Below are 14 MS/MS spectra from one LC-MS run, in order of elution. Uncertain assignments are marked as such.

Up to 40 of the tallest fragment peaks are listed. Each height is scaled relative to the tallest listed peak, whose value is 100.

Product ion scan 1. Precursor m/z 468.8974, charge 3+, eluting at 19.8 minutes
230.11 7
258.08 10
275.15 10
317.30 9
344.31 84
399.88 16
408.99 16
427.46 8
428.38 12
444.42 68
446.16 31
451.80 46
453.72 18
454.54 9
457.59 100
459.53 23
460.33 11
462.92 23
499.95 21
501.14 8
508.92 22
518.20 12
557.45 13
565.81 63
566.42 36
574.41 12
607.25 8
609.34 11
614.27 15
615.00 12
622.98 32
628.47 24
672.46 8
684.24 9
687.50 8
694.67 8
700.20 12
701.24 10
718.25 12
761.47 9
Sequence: C[Carbamidomethyl]NNEAELKEGIK (secure)
Fragment matches:
230.11 7 y6(3+)
258.08 10 b2-NH3
275.15 10 b2
317.30 9 y3
344.31 84 y6(2+)
399.88 16 n/a
408.99 16 y7(2+)
427.46 8 n/a
428.38 12 n/a
444.42 68 y8(2+)
446.16 31 y4
451.80 46 n/a
453.72 18 n/a
454.54 9 n/a
457.59 100 n/a
459.53 23 n/a
460.33 11 n/a
462.92 23 precursor-H2O(3+)
499.95 21 n/a
501.14 8 n/a
508.92 22 y9(2+)
518.20 12 b4
557.45 13 n/a
565.81 63 y10(2+)
566.42 36 n/a
574.41 12 y5
607.25 8 n/a
609.34 11 n/a
614.27 15 n/a
615.00 12 n/a
622.98 32 y11(2+)
628.47 24 n/a
672.46 8 n/a
684.24 9 n/a
687.50 8 y6
694.67 8 n/a
700.20 12 n/a
701.24 10 n/a
718.25 12 b6
761.47 9 n/a

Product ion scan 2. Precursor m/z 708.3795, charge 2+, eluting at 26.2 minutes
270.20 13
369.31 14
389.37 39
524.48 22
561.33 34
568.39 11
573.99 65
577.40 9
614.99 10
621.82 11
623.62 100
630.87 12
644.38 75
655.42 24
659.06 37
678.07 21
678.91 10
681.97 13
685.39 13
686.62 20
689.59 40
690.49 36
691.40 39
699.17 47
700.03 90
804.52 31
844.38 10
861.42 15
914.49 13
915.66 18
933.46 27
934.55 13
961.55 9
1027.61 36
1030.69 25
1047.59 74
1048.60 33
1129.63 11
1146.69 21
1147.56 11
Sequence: VAVVNEDKGDTIR (secure)
Fragment matches:
270.20 13 b3
369.31 14 b4
389.37 39 y3
524.48 22 y9(2+)
561.33 34 y5
568.39 11 n/a
573.99 65 y10(2+)
577.40 9 n/a
614.99 10 n/a
621.82 11 n/a
623.62 100 y11(2+)
630.87 12 n/a
644.38 75 n/a
655.42 24 n/a
659.06 37 y12(2+)
678.07 21 n/a
678.91 10 n/a
681.97 13 n/a
685.39 13 n/a
686.62 20 n/a
689.59 40 y6
690.49 36 n/a
691.40 39 n/a
699.17 47 precursor-H2O(2+)
700.03 90 n/a
804.52 31 y7
844.38 10 n/a
861.42 15 n/a
914.49 13 n/a
915.66 18 n/a
933.46 27 y8
934.55 13 y8 iso1
961.55 9 n/a
1027.61 36 b10
1030.69 25 n/a
1047.59 74 y9
1048.60 33 y9 iso1
1129.63 11 y10-NH3
1146.69 21 y10
1147.56 11 y10 iso1

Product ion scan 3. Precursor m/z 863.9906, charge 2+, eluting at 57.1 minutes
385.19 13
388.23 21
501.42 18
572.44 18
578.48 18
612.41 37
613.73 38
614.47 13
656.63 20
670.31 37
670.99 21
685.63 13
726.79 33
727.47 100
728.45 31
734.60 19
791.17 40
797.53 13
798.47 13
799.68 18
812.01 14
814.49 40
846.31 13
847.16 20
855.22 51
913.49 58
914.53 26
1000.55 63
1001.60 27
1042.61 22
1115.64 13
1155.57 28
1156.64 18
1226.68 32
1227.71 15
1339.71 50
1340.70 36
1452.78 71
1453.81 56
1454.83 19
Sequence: IRDVKDADEIALIQK (secure)
Fragment matches:
385.19 13 b3
388.23 21 y3
501.42 18 y4
572.44 18 y5
578.48 18 b10(2+)
612.41 37 b5
613.73 38 n/a
614.47 13 n/a
656.63 20 n/a
670.31 37 b12(2+)
670.99 21 n/a
685.63 13 y6
726.79 33 n/a
727.47 100 b6
728.45 31 b6 iso1
734.60 19 n/a
791.17 40 b14(2+)
797.53 13 y7-NH3
798.47 13 b7
799.68 18 n/a
812.01 14 n/a
814.49 40 y7
846.31 13 n/a
847.16 20 n/a
855.22 51 precursor-H2O(2+)
913.49 58 b8
914.53 26 b8 iso1
1000.55 63 y9
1001.60 27 y9 iso1
1042.61 22 b9
1115.64 13 y10
1155.57 28 b10
1156.64 18 b10 iso1
1226.68 32 b11
1227.71 15 b11 iso1
1339.71 50 b12
1340.70 36 b12 iso1
1452.78 71 b13
1453.81 56 b13 iso1
1454.83 19 n/a

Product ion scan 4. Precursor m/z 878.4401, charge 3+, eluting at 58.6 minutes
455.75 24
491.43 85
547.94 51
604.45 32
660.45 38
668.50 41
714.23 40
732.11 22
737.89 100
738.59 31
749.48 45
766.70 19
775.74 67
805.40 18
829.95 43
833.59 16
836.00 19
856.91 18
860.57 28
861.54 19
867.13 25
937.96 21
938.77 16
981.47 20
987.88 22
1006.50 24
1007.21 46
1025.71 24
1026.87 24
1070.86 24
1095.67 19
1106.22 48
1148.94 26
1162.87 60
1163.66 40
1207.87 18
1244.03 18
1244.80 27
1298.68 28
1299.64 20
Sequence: SVSDRDIHAIIQGSEHEHQALYK (secure)
Fragment matches:
455.75 24 b8(2+)
491.43 85 b9(2+)
547.94 51 b10(2+)
604.45 32 b11(2+) or y5-H2O
660.45 38 b6
668.50 41 b12(2+)
714.23 40 y12(2+)
732.11 22 n/a
737.89 100 b20(3+)
738.59 31 n/a
749.48 45 y19(3+)
766.70 19 n/a
775.74 67 b21(3+)
805.40 18 b15(2+)
829.95 43 b22(3+)
833.59 16 n/a
836.00 19 n/a
856.91 18 n/a
860.57 28 n/a
861.54 19 n/a
867.13 25 n/a
937.96 21 b17(2+)
938.77 16 n/a
981.47 20 b9
987.88 22 y17(2+)
1006.50 24 b18(2+)
1007.21 46 n/a
1025.71 24 y8
1026.87 24 n/a
1070.86 24 b19(2+)
1095.67 19 n/a
1106.22 48 b20(2+)
1148.94 26 n/a
1162.87 60 b21(2+)
1163.66 40 n/a
1207.87 18 b11
1244.03 18 b22(2+)
1244.80 27 n/a
1298.68 28 y11
1299.64 20 y11 iso1

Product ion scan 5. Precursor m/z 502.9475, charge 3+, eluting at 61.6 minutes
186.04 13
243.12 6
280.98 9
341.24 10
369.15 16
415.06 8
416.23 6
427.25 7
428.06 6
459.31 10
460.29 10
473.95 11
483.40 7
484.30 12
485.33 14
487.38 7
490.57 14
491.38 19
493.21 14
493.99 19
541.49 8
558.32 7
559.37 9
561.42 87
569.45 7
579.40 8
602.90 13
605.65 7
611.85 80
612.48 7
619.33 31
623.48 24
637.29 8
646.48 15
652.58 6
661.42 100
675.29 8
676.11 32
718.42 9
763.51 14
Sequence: ANVTPEVLAQLHSK (secure)
Fragment matches:
186.04 13 b2 or y3(2+)
243.12 6 n/a
280.98 9 n/a
341.24 10 n/a
369.15 16 n/a
415.06 8 n/a
416.23 6 n/a
427.25 7 n/a
428.06 6 n/a
459.31 10 n/a
460.29 10 n/a
473.95 11 n/a
483.40 7 n/a
484.30 12 y4
485.33 14 n/a
487.38 7 n/a
490.57 14 n/a
491.38 19 n/a
493.21 14 n/a
493.99 19 n/a
541.49 8 n/a
558.32 7 n/a
559.37 9 n/a
561.42 87 y10(2+)
569.45 7 n/a
579.40 8 n/a
602.90 13 n/a
605.65 7 n/a
611.85 80 y11(2+)
612.48 7 n/a
619.33 31 n/a
623.48 24 n/a
637.29 8 b12(2+)
646.48 15 n/a
652.58 6 n/a
661.42 100 y12(2+)
675.29 8 n/a
676.11 32 n/a
718.42 9 y13(2+)
763.51 14 n/a

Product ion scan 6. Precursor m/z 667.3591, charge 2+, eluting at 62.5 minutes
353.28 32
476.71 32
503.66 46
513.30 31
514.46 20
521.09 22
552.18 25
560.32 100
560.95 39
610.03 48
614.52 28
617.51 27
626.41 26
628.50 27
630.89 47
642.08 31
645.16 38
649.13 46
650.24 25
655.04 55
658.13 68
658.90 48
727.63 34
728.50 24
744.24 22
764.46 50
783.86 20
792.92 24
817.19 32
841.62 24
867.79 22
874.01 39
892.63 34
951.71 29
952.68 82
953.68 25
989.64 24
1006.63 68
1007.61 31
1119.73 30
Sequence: DVINQFNDLKK (secure)
Fragment matches:
353.28 32 n/a
476.71 32 n/a
503.66 46 n/a
513.30 31 n/a
514.46 20 n/a
521.09 22 n/a
552.18 25 n/a
560.32 100 y9(2+)
560.95 39 n/a
610.03 48 y10(2+)
614.52 28 n/a
617.51 27 y5
626.41 26 n/a
628.50 27 n/a
630.89 47 n/a
642.08 31 n/a
645.16 38 n/a
649.13 46 n/a
650.24 25 n/a
655.04 55 n/a
658.13 68 precursor-H2O(2+)
658.90 48 n/a
727.63 34 n/a
728.50 24 n/a
744.24 22 n/a
764.46 50 y6
783.86 20 n/a
792.92 24 n/a
817.19 32 n/a
841.62 24 n/a
867.79 22 n/a
874.01 39 n/a
892.63 34 y7
951.71 29 n/a
952.68 82 n/a
953.68 25 n/a
989.64 24 y8-NH3
1006.63 68 y8
1007.61 31 y8 iso1
1119.73 30 y9

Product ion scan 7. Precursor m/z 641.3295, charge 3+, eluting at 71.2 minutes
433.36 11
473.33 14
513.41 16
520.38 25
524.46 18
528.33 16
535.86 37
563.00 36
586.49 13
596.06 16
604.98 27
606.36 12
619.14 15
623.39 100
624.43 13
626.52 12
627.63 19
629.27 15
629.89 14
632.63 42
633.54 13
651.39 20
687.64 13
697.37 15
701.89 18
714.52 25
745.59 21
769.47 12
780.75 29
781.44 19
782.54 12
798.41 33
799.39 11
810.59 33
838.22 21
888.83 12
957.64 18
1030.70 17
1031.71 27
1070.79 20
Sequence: KQIESGAPVDVFMSANTK (secure)
Fragment matches:
433.36 11 y4
473.33 14 n/a
513.41 16 b10(2+)
520.38 25 y5
524.46 18 n/a
528.33 16 n/a
535.86 37 n/a
563.00 36 b11(2+)
586.49 13 b5
596.06 16 n/a
604.98 27 y11(2+)
606.36 12 n/a
619.14 15 n/a
623.39 100 n/a
624.43 13 n/a
626.52 12 n/a
627.63 19 b12-H2O(2+)
629.27 15 n/a
629.89 14 n/a
632.63 42 n/a
633.54 13 n/a
651.39 20 y6
687.64 13 n/a
697.37 15 b7-NH3
701.89 18 b13(2+)
714.52 25 b7
745.59 21 b14(2+)
769.47 12 n/a
780.75 29 n/a
781.44 19 n/a
782.54 12 n/a
798.41 33 y7
799.39 11 y7 iso1
810.59 33 n/a
838.22 21 b16(2+)
888.83 12 b17(2+) or y17-H2O(2+)
957.64 18 n/a
1030.70 17 n/a
1031.71 27 n/a
1070.79 20 n/a

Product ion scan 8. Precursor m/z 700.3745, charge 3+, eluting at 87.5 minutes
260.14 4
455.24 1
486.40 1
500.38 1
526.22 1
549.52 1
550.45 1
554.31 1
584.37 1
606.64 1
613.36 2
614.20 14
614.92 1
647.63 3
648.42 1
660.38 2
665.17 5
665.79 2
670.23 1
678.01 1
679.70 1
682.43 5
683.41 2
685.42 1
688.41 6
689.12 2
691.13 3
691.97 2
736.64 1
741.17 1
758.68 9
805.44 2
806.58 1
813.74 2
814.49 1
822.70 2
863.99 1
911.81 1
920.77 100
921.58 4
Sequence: MQPVQPPTHELQNILTPR (probable)
Fragment matches:
260.14 4 b2
455.24 1 n/a
486.40 1 n/a
500.38 1 n/a
526.22 1 n/a
549.52 1 n/a
550.45 1 n/a
554.31 1 n/a
584.37 1 n/a
606.64 1 n/a
613.36 2 n/a
614.20 14 y16(3+)
614.92 1 n/a
647.63 3 n/a
648.42 1 n/a
660.38 2 n/a
665.17 5 n/a
665.79 2 n/a
670.23 1 n/a
678.01 1 n/a
679.70 1 n/a
682.43 5 n/a
683.41 2 n/a
685.42 1 n/a
688.41 6 n/a
689.12 2 n/a
691.13 3 n/a
691.97 2 n/a
736.64 1 n/a
741.17 1 n/a
758.68 9 y13(2+)
805.44 2 n/a
806.58 1 n/a
813.74 2 n/a
814.49 1 n/a
822.70 2 n/a
863.99 1 n/a
911.81 1 n/a
920.77 100 y16(2+)
921.58 4 n/a

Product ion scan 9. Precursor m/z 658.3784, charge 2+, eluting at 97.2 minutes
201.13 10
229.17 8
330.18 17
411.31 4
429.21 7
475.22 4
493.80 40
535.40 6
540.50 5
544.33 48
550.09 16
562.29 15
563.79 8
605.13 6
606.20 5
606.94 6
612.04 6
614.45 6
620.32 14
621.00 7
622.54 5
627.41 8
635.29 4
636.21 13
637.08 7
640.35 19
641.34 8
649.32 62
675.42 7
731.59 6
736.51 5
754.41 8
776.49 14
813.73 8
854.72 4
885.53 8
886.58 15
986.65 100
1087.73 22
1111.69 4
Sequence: DITPITLSTLNK (uncertain); DITPITLSTINK (uncertain)
Fragment matches under the best match:
201.13 10 a2
229.17 8 b2
330.18 17 b3
411.31 4 n/a
429.21 7 n/a
475.22 4 y4
493.80 40 y9(2+)
535.40 6 y10-H2O(2+)
540.50 5 b5
544.33 48 y10(2+) or y5-H2O
550.09 16 n/a
562.29 15 y5
563.79 8 n/a
605.13 6 n/a
606.20 5 n/a
606.94 6 n/a
612.04 6 n/a
614.45 6 n/a
620.32 14 n/a
621.00 7 n/a
622.54 5 n/a
627.41 8 n/a
635.29 4 n/a
636.21 13 n/a
637.08 7 n/a
640.35 19 n/a
641.34 8 b6
649.32 62 precursor-H2O(2+)
675.42 7 y6
731.59 6 n/a
736.51 5 b7-H2O
754.41 8 b7
776.49 14 y7
813.73 8 n/a
854.72 4 n/a
885.53 8 n/a
886.58 15 n/a
986.65 100 y9
1087.73 22 y10
1111.69 4 n/a

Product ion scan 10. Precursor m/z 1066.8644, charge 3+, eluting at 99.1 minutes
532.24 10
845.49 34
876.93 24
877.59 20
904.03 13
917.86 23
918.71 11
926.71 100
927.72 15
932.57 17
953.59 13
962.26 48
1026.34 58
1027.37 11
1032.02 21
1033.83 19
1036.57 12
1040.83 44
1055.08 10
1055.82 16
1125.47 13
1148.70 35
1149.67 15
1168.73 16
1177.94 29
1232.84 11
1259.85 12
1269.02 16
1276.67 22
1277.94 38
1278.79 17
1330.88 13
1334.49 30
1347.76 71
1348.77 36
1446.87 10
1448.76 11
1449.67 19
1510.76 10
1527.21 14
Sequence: KPLAEHINLTDYDNQVAQDTSSLINDGVK (secure)
Fragment matches:
532.24 10 y5
845.49 34 y8
876.93 24 b15(2+)
877.59 20 n/a
904.03 13 n/a
917.86 23 n/a
918.71 11 n/a
926.71 100 b16(2+)
927.72 15 n/a
932.57 17 y9
953.59 13 n/a
962.26 48 b17(2+)
1026.34 58 b18(2+)
1027.37 11 n/a
1032.02 21 n/a
1033.83 19 n/a
1036.57 12 n/a
1040.83 44 n/a
1055.08 10 n/a
1055.82 16 n/a
1125.47 13 n/a
1148.70 35 y11 or y21(2+)
1149.67 15 n/a
1168.73 16 b21-H2O(2+)
1177.94 29 b21(2+)
1232.84 11 b11
1259.85 12 n/a
1269.02 16 n/a
1276.67 22 y12
1277.94 38 b23(2+)
1278.79 17 n/a
1330.88 13 y24(2+)
1334.49 30 b24(2+)
1347.76 71 y13
1348.77 36 y13 iso1
1446.87 10 y14
1448.76 11 b26(2+)
1449.67 19 n/a
1510.76 10 b13
1527.21 14 n/a

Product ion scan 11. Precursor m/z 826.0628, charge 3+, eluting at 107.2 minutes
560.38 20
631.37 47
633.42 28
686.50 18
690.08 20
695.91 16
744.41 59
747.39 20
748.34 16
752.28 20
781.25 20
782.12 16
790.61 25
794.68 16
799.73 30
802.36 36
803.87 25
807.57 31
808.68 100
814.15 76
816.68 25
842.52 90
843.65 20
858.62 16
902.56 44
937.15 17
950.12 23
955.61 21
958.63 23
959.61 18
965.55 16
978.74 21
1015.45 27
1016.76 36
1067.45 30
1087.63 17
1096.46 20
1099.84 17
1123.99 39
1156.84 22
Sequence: QTITC[Carbamidomethyl]TDYKYDEDVLALWNK (secure)
Fragment matches:
560.38 20 y4
631.37 47 y5
633.42 28 n/a
686.50 18 b11-H2O(2+)
690.08 20 n/a
695.91 16 n/a
744.41 59 y6
747.39 20 y12(2+)
748.34 16 n/a
752.28 20 n/a
781.25 20 n/a
782.12 16 n/a
790.61 25 n/a
794.68 16 n/a
799.73 30 n/a
802.36 36 b7-H2O
803.87 25 n/a
807.57 31 n/a
808.68 100 n/a
814.15 76 n/a
816.68 25 n/a
842.52 90 n/a
843.65 20 n/a
858.62 16 n/a
902.56 44 n/a
937.15 17 y15(2+)
950.12 23 b16-H2O(2+)
955.61 21 n/a
958.63 23 y8
959.61 18 y8 iso1
965.55 16 b8-H2O
978.74 21 n/a
1015.45 27 b17(2+)
1016.76 36 n/a
1067.45 30 y17(2+)
1087.63 17 y9
1096.46 20 n/a
1099.84 17 n/a
1123.99 39 y18(2+)
1156.84 22 n/a

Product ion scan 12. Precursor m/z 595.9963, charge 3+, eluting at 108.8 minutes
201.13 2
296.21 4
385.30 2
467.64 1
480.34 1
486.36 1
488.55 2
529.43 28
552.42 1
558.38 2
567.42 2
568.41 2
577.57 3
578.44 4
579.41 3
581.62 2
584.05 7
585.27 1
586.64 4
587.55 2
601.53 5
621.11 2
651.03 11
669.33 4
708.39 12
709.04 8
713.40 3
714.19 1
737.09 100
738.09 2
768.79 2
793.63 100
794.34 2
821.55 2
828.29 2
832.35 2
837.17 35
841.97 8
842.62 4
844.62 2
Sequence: LSIGDVPFIVEESKPR (secure)
Fragment matches:
201.13 2 b2
296.21 4 b3-H2O
385.30 2 n/a
467.64 1 n/a
480.34 1 n/a
486.36 1 n/a
488.55 2 n/a
529.43 28 y14(3+)
552.42 1 n/a
558.38 2 n/a
567.42 2 n/a
568.41 2 n/a
577.57 3 n/a
578.44 4 n/a
579.41 3 n/a
581.62 2 n/a
584.05 7 n/a
585.27 1 n/a
586.64 4 n/a
587.55 2 n/a
601.53 5 y10(2+)
621.11 2 n/a
651.03 11 y11(2+)
669.33 4 n/a
708.39 12 y12(2+)
709.04 8 n/a
713.40 3 n/a
714.19 1 n/a
737.09 100 y13(2+)
738.09 2 n/a
768.79 2 n/a
793.63 100 y14(2+)
794.34 2 n/a
821.55 2 n/a
828.29 2 n/a
832.35 2 n/a
837.17 35 y15(2+)
841.97 8 n/a
842.62 4 n/a
844.62 2 n/a

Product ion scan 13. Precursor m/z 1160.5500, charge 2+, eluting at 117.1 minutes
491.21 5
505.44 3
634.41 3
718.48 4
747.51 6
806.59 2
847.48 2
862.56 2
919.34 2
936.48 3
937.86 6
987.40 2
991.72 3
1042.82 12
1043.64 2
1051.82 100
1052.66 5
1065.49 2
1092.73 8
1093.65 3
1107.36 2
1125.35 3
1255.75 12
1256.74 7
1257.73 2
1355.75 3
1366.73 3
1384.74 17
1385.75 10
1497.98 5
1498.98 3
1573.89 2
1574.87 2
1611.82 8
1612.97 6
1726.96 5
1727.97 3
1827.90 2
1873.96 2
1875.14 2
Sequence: AFPMFDNIEYTEDIEVMKK (secure)
Fragment matches:
491.21 5 n/a
505.44 3 y4
634.41 3 y5
718.48 4 n/a
747.51 6 y6
806.59 2 n/a
847.48 2 n/a
862.56 2 y7
919.34 2 n/a
936.48 3 b8
937.86 6 n/a
987.40 2 n/a
991.72 3 y8
1042.82 12 y17-H2O(2+)
1043.64 2 n/a
1051.82 100 y17(2+)
1052.66 5 n/a
1065.49 2 b9
1092.73 8 y9
1093.65 3 y9 iso1
1107.36 2 n/a
1125.35 3 y18(2+)
1255.75 12 y10
1256.74 7 y10 iso1
1257.73 2 n/a
1355.75 3 n/a
1366.73 3 y11-H2O
1384.74 17 y11
1385.75 10 y11 iso1
1497.98 5 y12
1498.98 3 y12 iso1
1573.89 2 b13
1574.87 2 b13 iso1
1611.82 8 y13
1612.97 6 y13 iso1
1726.96 5 y14
1727.97 3 y14 iso1
1827.90 2 n/a
1873.96 2 y15
1875.14 2 y15 iso1

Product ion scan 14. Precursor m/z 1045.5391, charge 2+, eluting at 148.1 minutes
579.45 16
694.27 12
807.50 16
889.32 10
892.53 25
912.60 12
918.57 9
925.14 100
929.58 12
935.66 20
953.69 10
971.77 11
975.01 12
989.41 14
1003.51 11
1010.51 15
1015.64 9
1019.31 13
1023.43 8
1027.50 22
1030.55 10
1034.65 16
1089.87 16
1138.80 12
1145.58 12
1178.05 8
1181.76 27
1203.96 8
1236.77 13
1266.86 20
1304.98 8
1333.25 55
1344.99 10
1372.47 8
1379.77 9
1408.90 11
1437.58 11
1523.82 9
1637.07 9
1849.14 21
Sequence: QIPDLDNLFVQIDGVEFK (probable)
Fragment matches:
579.45 16 y5
694.27 12 n/a
807.50 16 y7
889.32 10 n/a
892.53 25 b8-NH3
912.60 12 n/a
918.57 9 y8-NH3
925.14 100 y16(2+)
929.58 12 n/a
935.66 20 y8
953.69 10 n/a
971.77 11 n/a
975.01 12 n/a
989.41 14 n/a
1003.51 11 n/a
1010.51 15 n/a
1015.64 9 n/a
1019.31 13 n/a
1023.43 8 n/a
1027.50 22 n/a
1030.55 10 n/a
1034.65 16 y9
1089.87 16 n/a
1138.80 12 n/a
1145.58 12 n/a
1178.05 8 n/a
1181.76 27 y10
1203.96 8 n/a
1236.77 13 n/a
1266.86 20 b11-NH3
1304.98 8 n/a
1333.25 55 n/a
1344.99 10 n/a
1372.47 8 n/a
1379.77 9 b12-NH3
1408.90 11 y12
1437.58 11 n/a
1523.82 9 y13
1637.07 9 y14
1849.14 21 y16

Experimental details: Biological source: Staphylococcus aureus subsp. aureus str. Newman. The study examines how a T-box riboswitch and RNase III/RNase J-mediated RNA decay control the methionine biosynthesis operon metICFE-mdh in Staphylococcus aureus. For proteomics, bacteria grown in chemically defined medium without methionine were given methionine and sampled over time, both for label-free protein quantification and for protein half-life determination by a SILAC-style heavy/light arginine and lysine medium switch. Sample conditions: strain: Newman; material: cells; medium: chemically defined medium without methionine; treatment: methionine addition after methionine deprivation; dose: 10 mM methionine; time: 240 min after methionine addition; method: Orbitrap Elite, label-free. The digesting enzyme was trypsin. Fragmentation was carried out by CID. MS2 resolution: low (0.5 m/z tolerance).